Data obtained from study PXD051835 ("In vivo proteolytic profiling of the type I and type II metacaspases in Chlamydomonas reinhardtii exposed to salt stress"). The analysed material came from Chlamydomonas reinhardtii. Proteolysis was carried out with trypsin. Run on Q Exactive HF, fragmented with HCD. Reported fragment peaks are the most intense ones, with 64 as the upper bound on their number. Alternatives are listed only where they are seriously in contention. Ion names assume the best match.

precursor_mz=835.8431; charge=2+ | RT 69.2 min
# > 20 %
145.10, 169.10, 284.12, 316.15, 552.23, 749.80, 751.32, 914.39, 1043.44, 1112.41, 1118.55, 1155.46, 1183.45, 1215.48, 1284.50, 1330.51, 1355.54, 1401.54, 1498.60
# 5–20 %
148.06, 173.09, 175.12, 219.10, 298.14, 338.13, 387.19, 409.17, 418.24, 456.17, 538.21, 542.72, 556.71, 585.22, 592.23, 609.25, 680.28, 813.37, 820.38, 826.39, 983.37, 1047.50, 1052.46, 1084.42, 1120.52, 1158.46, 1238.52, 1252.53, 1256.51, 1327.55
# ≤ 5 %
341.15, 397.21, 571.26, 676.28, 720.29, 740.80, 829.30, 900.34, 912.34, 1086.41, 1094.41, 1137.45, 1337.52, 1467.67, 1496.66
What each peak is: a2 = 145.10, y1 = 148.06, int. AP = 169.10, b2 = 173.09, y2 = 219.10, int. PAD = 284.12, y3-H2O = 298.14, y3 = 316.15, int. PADG = 341.15, y4 = 387.19, int. PADGD = 456.17, y5 = 538.21, int. PADGDE = 585.22, y6 = 609.25, y7 = 680.28, y8 = 751.32, y9 = 914.39, y11 = 1158.46, y12 = 1215.48, a13 = 1256.51, b13 = 1284.50, a14 = 1327.55, y13 = 1330.51, b14-H2O = 1337.52, b14 = 1355.54, y14 = 1401.54, y15 = 1498.60
ID: TAPADGDEYAAAEAPAE + a sodium ion in place of a proton (+21.982 Da) (site open)
Est. probability: 0.90